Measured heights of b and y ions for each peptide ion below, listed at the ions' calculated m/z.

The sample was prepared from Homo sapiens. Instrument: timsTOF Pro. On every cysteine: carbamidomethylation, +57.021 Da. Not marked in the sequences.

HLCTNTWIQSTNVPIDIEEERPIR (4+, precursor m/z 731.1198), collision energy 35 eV
512.229(10000) b4;
541.357(5107) y4;
626.271(5107) b5;
670.399(2368) y5;
683.870(8896) y11++;
727.319(3630) b6;
733.404(4946) y12++;
778.370(2211) b13++;
790.426(4946) y13++;
840.949(5840) y14++;
884.465(6157) y15++;
913.398(3315) b7;
928.485(3738) y7;
948.495(1316) y16++;
1156.596(4421) y9

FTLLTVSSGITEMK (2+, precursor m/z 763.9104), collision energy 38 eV
249.123(3193) b2;
278.153(2913) y2;
362.207(2140) b3;
475.292(2666) b4;
508.244(2983) y4;
621.328(3298) y5;
678.349(2140) y6;
765.381(4106) y7;
852.413(10000) y8;
951.482(2211) y9;
1052.529(2246) y10;
1165.613(1438) y11;
1278.697(3650) y12

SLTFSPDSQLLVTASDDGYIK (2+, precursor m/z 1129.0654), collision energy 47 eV
302.171(9731) b3;
449.239(5806) b4;
480.282(2947) y4;
536.271(5713) b5;
595.309(4285) y5;
710.336(4731) y6;
748.351(9194) b7;
797.368(4822) y7;
868.405(5181) y8;
963.442(7319) b9;
969.452(5088) y9;
1068.521(5181) y10;
1076.526(2856) b10;
1181.605(7500) y11;
1189.610(10000) b11;
1288.678(8306) b12;
1294.689(6875) y12;
1422.747(2322) y13

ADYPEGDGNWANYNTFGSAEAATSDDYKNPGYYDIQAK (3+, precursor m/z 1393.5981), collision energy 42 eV
459.293(10000) y4;
574.320(9136) y5;
576.230(8076) b5;
730.364(4519) y12++;
737.383(6348) y6;
919.343(3364) b9;
1054.520(3845) y9;
1256.069(9614) y23++

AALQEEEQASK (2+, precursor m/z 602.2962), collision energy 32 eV
433.241(6001) y4;
691.326(3806) y6;
820.368(10000) y7;
948.427(6260) y8;
1061.511(1290) y9

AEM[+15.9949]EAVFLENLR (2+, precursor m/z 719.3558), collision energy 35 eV
531.289(6392) y4;
644.373(10000) y5;
907.423(3770) b8;
961.547(9756) y8;
1090.589(4836) y9

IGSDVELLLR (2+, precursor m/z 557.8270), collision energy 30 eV
288.203(6323) y2;
373.172(6597) b4;
401.287(4756) y3;
514.371(7407) y4;
643.414(9624) y5;
714.367(4055) b7;
742.482(7944) y6;
827.451(5566) b8;
857.509(3567) y7;
944.541(4055) y8;
1001.563(10000) y9

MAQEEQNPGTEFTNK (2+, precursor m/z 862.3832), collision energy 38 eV
261.156(3411) y2;
331.143(3210) b3;
460.186(2507) b4;
509.272(10000) y4;
589.229(5386) b5;
638.314(2676) y5;
717.287(2374) b6;
739.362(2742) y6;
796.384(1973) y7;
831.330(1772) b7;
893.436(2910) y8;
1007.479(2576) y9;
1135.538(1907) y10;
1215.495(334) b11;
1393.623(2474) y12

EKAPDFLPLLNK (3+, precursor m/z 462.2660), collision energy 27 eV
292.692(5054) y5++;
329.182(4302) b3;
374.240(2849) y3;
487.324(2903) y4;
506.279(6611) b9++;
541.262(5645) b5;
584.377(10000) y5;
688.330(8389) b6;
697.461(5645) y6

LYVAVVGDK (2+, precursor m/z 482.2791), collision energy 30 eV
319.161(2957) y3;
418.230(9653) y4;
517.298(8784) y5;
546.329(782) b5;
588.335(10000) y6;
687.404(9565) y7;
850.467(9131) y8

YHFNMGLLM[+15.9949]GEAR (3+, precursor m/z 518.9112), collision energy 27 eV
301.130(1848) b2;
432.220(10000) y4;
448.198(6973) b3;
579.255(5376) y5;
692.340(8149) y6;
750.303(6304) b6;
862.445(8740) y8;
863.387(6724) b7;
976.471(9917) b8;
993.486(6890) y9

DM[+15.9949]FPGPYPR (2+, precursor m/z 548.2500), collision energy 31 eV
272.172(4797) y2;
410.138(2417) b3;
435.235(3333) y3;
532.288(6631) y4;
589.309(330) y5;
661.265(1831) b6;
686.362(10000) y6;
833.430(3955) y7